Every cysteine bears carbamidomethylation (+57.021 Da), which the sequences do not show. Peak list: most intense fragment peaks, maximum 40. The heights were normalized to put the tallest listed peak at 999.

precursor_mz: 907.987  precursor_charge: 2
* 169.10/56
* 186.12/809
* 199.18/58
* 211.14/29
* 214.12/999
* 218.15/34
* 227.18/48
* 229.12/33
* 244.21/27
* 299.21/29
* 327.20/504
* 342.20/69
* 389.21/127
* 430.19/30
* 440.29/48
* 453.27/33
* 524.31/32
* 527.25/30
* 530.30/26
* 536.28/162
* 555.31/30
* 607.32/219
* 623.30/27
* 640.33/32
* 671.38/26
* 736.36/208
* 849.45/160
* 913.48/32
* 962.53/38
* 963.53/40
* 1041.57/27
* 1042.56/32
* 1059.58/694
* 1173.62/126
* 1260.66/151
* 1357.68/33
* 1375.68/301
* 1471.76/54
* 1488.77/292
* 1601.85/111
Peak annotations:
b2: 214.12
a2: 186.12
y10: 1059.58
b3: 327.20
y13: 1375.68
y14: 1488.77
y6: 607.32
y7: 736.36
y5: 536.28
y8: 849.45
y12: 1260.66
y4: 389.21
y11: 1173.62
y15: 1601.85
ILD internal: 342.20
IL-CO internal: 199.18
b4: 440.29
IL internal: 227.18
y9+i: 963.53
y9: 962.53
y2: 218.15
LD internal: 229.12
PLLE internal: 453.27
y13-H2O: 1357.68
y10-NH3: 1042.56
PLLEA internal: 524.31
LDSN internal: 430.19
b5: 555.31
a3: 299.21
PL internal: 211.14
y10-H2O: 1041.57
PLLEAF internal: 671.38
y10(2+): 530.30
Assignment: NVILDSNPLLEAFGNAK (99%)
Molecular formula: C81H131N21O26; Calculated monoisotopic mass: 1813.9574 Da; Share of listed intensity explained: 96%; Bond coverage: 13 of 16; Organism: Entamoeba histolytica; Neutral mass: 1813.959 Da; Residues whose order the peaks leave open: N1-V2, G14-N15, A16-K17

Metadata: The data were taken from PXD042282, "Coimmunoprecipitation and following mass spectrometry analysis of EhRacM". The specimen is from Entamoeba histolytica HM-1:IMSS. enzyme=trypsin. These spectra were measured on Orbitrap Fusion Lumos.